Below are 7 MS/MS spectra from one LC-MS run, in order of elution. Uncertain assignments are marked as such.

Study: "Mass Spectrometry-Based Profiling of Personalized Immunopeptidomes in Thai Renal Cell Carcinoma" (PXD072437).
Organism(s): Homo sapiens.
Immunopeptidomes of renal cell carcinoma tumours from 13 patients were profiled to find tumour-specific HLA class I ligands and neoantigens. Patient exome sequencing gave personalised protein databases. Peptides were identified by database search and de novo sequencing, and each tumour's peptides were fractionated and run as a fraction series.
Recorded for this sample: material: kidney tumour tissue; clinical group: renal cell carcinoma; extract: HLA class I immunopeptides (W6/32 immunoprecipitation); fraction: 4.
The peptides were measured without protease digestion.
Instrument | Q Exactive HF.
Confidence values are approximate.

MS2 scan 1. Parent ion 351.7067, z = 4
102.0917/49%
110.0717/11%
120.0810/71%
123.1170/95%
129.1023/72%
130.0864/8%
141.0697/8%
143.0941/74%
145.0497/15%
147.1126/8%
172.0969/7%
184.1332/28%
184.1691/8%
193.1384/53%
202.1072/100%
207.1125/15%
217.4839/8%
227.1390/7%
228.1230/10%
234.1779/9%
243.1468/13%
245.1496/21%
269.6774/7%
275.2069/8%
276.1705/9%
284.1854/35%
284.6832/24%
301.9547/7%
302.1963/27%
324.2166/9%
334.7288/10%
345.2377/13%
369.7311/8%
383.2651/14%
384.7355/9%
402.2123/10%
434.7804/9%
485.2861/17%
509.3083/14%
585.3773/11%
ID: KSFKLSGFSFKK, probability 90%
Precursor mass error: +0.3 ppm
Precursor neutral mass: 1402.798 Da
Matched peaks:
- immonium F, 120.0810
- y1-18, 129.1023
- y1-17, 130.0864
- y1, 147.1126
- y2, 275.2069
- y4, 509.3083

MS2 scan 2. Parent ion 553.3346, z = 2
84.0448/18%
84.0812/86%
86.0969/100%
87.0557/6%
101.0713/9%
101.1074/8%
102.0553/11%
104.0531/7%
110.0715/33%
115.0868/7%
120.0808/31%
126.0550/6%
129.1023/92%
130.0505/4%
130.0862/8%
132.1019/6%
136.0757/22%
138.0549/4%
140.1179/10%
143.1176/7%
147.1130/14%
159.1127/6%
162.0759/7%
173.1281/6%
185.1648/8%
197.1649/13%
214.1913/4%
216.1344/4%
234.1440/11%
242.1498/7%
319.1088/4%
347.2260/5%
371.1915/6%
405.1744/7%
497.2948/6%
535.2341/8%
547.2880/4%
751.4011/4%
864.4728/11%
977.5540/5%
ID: KIIQEFLSK, probability 85% / KLQEFLLSK, probability 15%
More than one peptide fits the precursor and some of the fragments.
Precursor mass error: +0.3 ppm
Precursor neutral mass: 1104.655 Da
Matched peaks, assuming the first:
- immonium E-18, 84.0448
- immonium K-17, 84.0812
- immonium L/I, 86.0969
- immonium Q, 101.0713
- a1, 101.1074
- immonium E, 102.0553
- immonium F, 120.0808
- y1-18, 129.1023
- y1-17, 130.0862
- y1, 147.1130
- a2, 214.1913
- y2-18, 216.1344
- y2, 234.1440
- y3, 347.2260
- internal IQE, 371.1915
- internal QEF, 405.1744
- y6, 751.4011
- y7, 864.4728
- y8, 977.5540

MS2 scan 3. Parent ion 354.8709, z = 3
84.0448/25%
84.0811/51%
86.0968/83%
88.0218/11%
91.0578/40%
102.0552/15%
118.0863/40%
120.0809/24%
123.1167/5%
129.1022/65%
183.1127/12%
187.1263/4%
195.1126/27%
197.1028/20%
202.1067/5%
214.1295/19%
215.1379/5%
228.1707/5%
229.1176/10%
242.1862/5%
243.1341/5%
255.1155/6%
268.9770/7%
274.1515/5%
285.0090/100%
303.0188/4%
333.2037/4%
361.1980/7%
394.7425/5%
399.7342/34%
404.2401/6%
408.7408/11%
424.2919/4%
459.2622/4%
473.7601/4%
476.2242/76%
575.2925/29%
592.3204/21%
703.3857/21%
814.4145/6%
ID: GRFDVKIEV, probability 99%
Precursor mass error: +3.7 ppm
Precursor neutral mass: 1061.591 Da
Matched peaks:
- immonium E-18, 84.0448
- immonium K-17, 84.0811
- immonium L/I, 86.0968
- immonium E, 102.0552
- y1, 118.0863
- immonium F, 120.0809
- b2-17, 197.1028
- b2, 214.1295
- internal IE-28, 215.1379
- internal VK, 228.1707
- y2-18, 229.1176
- internal KI, 242.1862
- internal IE, 243.1341
- a3, 333.2037
- b3, 361.1980
- b7-18(2+), 399.7342
- b7(2+), 408.7408
- b4, 476.2242
- b5, 575.2925
- b6, 703.3857

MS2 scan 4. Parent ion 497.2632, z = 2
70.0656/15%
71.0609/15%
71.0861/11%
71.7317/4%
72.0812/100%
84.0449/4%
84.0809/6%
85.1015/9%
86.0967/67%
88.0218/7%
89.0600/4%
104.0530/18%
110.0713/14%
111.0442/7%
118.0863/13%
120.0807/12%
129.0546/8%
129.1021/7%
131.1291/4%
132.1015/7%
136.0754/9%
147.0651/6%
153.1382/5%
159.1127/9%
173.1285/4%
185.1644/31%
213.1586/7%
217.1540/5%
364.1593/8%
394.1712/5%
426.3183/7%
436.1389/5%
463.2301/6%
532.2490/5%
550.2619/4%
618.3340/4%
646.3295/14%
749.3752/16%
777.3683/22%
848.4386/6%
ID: SRFPSAMVV, probability 90%
Precursor mass error: +0.5 ppm
Precursor neutral mass: 992.512 Da
Matched peaks:
- immonium P, 70.0656
- immonium V, 72.0812
- immonium M, 104.0530
- y1, 118.0863
- immonium F, 120.0807
- y2, 217.1540
- a6, 618.3340
- b6, 646.3295
- a7, 749.3752
- b7, 777.3683

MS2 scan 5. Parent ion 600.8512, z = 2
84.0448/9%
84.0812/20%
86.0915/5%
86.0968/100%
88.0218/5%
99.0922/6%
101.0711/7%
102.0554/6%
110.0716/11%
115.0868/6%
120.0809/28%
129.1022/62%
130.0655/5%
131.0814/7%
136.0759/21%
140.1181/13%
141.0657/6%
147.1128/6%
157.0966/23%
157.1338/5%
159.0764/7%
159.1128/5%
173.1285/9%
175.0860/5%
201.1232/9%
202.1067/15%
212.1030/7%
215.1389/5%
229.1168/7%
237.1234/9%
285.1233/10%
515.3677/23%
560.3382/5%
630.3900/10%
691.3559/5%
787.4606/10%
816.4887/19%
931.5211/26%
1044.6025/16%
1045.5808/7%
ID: GVLDSVDVRLK, probability 99%
Precursor mass error: +0.4 ppm
Precursor neutral mass: 1199.688 Da
Matched peaks:
- immonium K-17, 84.0812
- immonium L/I, 86.0968
- a2, 129.1022
- y1, 147.1128
- b2, 157.0966
- internal LD-28, 201.1232
- internal LD, 229.1168
- y4, 515.3677
- y5, 630.3900
- y7, 816.4887
- y8, 931.5211
- y9, 1044.6025

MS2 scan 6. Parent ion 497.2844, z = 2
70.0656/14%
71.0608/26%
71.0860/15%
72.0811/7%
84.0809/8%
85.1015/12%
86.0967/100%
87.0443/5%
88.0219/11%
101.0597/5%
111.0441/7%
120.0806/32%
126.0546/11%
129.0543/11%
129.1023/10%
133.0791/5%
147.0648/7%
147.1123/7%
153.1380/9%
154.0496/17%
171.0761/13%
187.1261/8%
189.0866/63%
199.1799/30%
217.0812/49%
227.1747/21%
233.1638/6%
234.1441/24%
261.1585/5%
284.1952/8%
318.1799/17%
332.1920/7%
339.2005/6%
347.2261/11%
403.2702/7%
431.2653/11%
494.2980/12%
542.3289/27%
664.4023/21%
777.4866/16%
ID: TDLGIFIKS, probability 99%
Precursor mass error: -0.0 ppm
Precursor neutral mass: 992.554 Da
Matched peaks:
- immonium K-17, 84.0809
- immonium L/I, 86.0967
- immonium F, 120.0806
- a2, 189.0866
- b2, 217.0812
- internal IF-28, 233.1638
- y2, 234.1441
- internal IF, 261.1585
- internal LGI, 284.1952
- internal GIF, 318.1799
- y3, 347.2261
- internal LGIF, 431.2653
- y4, 494.2980
- y6, 664.4023
- y7, 777.4866

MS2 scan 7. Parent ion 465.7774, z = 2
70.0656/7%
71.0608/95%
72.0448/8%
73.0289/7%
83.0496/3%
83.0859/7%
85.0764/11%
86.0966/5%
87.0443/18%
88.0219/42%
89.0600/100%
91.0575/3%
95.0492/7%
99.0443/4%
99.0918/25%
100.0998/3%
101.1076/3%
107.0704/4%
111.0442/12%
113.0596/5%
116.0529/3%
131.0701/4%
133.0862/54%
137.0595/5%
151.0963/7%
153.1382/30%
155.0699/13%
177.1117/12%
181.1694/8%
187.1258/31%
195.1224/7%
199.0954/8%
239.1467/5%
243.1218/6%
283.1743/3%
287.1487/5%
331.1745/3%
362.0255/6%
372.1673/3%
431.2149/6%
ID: no reliable match
Precursor neutral mass: 929.540 Da